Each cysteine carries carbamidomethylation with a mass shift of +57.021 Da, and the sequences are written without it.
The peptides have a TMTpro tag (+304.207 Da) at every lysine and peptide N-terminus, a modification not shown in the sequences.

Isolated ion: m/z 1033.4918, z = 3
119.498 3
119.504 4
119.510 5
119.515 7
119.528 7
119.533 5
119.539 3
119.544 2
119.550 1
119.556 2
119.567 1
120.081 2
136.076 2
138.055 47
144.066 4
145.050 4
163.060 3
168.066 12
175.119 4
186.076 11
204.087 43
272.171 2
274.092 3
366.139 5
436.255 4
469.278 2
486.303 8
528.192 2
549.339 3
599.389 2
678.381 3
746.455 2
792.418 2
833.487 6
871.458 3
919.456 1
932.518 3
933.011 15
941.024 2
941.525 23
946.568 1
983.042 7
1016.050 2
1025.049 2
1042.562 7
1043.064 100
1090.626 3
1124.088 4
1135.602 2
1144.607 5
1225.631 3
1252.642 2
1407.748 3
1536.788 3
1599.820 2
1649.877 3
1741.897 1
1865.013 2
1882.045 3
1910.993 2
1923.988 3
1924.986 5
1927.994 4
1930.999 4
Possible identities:
  MIENGSLSFLPTLR with an N-glycan of about 1216 Da, composition not settled, probability 0.90
Precursor neutral mass: 3097.454 Da
Peak identities: 1043.064 Y1++, 138.055 ox HexNAc fragment, 204.087 ox HexNAc, 941.525 Y0++, 168.066 ox HexNAc-2H2O, 186.076 ox HexNAc-H2O, 486.303 y4+, 833.487 y7+, 366.139 ox HexHexNAc, 1144.607 Y2++, 144.066 ox HexNAc fragment, 436.255 b1+, 175.119 y1+, 1882.045 Y0+, 549.339 b2+, 1090.626 y10+, 678.381 b3+, 1225.631 Y3++, 469.278 y4-NH3+, 528.192 ox Hex2HexNAc, 746.455 y6+, 599.389 y5+, 792.418 b4+, 120.081 immonium F, 946.568 y8+, 919.456 b6-NH3+

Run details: The sample was prepared from Homo sapiens. Sample conditions: material: aortic valve leaflet; extract: guanidine HCl extract, glycopeptide enriched (HILIC-Z); multiplexed groups: control valve, noncalcified and calcified regions of diseased valve, pooled reference. Digestion was done with trypsin. Spectra were recorded on Orbitrap Ascend using HCD fragmentation.